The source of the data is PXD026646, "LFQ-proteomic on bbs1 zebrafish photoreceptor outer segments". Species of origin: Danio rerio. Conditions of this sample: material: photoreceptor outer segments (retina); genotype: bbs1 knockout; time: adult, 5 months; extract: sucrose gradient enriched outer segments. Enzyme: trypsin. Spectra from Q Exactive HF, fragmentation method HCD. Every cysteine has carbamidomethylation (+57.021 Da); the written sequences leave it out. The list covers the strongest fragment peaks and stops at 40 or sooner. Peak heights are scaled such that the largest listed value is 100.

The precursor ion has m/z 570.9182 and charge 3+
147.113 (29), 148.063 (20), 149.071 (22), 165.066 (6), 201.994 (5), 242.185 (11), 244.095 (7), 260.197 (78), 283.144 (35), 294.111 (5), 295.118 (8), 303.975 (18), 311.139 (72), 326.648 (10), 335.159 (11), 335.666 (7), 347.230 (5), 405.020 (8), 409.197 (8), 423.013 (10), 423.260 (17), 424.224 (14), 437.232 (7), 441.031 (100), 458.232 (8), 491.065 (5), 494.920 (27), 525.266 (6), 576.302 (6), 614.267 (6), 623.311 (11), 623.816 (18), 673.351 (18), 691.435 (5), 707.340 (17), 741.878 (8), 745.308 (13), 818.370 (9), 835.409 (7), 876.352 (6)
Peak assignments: [(147.113, "y1+"), (347.230, "y3+"), (576.302, "y5+"), (707.340, "y6+"), (835.409, "y7+"), (614.267, "b6+"), (745.308, "b7+"), (876.352, "b8+"), (818.370, "y7-NH3+"), (409.197, "y7-H2O++")]
Leading candidate: FSHGQGMMQMNDLSK
Certainty: 0.99
Could also be: nothing close
Modifications: none
Chemical formula: C70H111N21O23S3
Monoisotopic mass: 1709.7324 Da
Precursor mass error: +0.2 ppm
Backbone bonds with an ion: 7 of 14
Observed mass: 1709.733 Da
Order not fixed by the main ion series: F1-G6, N11-D12, L13-S14